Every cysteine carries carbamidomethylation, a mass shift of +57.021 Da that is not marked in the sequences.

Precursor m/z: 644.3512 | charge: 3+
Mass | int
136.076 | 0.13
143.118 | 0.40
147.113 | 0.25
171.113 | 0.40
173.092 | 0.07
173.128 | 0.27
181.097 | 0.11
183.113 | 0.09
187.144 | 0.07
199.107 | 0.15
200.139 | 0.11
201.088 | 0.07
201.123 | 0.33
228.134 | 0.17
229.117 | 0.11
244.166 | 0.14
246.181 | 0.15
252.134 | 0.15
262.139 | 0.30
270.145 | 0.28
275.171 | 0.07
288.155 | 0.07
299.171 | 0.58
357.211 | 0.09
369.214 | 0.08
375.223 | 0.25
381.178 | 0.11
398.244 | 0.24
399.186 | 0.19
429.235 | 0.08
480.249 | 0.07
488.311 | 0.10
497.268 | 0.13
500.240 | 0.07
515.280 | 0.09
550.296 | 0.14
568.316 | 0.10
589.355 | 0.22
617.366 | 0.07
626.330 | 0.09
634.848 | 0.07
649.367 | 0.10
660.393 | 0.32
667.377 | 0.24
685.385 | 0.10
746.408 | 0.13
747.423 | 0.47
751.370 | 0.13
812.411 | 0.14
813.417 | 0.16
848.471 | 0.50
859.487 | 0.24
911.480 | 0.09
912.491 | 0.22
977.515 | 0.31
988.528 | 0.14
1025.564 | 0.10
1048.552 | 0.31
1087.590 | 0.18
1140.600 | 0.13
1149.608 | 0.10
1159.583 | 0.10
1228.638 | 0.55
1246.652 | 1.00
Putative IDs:
1. AVQVSTVPTAETSATIEVK (99%)
PTMs: none; Theoretical neutral mass: 1930.0259 Da; Precursor mass error: +3.0 ppm; Cleavages seen: 15 of 18; Order not shown by the fragments: A1-V2, S5-V7
Annotation: {"a2": 143.118, "y1": 147.113, "b2": 171.113, "int TA": 173.092, "int TV-CO": 173.128, "int PT-H2O": 181.097, "int TV-H2O": 183.113, "int PT": 199.107, "int VQ-CO": 200.139, "int AE": 201.088, "int TV": 201.123, "int VQ": 228.134, "int EV": 229.117, "y2": 246.181, "int PTA-H2O": 252.134, "int PTA": 270.145, "int VST": 288.155, "b3": 299.171, "y3-H2O": 357.211, "int VPTA": 369.214, "y3": 375.223, "b4": 398.244, "int PTAE": 399.186, "y4": 488.311, "y5": 589.355, "y6": 660.393, "b7-H2O": 667.377, "b7": 685.385, "y7": 747.423, "y8": 848.471, "y9": 977.515, "y10": 1048.552, "y11": 1149.608, "y12-H2O": 1228.638, "y12": 1246.652}

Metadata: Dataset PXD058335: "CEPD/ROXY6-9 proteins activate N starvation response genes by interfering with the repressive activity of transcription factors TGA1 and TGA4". Organism of origin: Arabidopsis thaliana. The protein sample was treated with trypsin for digestion. Run on Q Exactive HF. Fragment m/z values are singly charged equivalents where a charge could be assigned, and as recorded otherwise.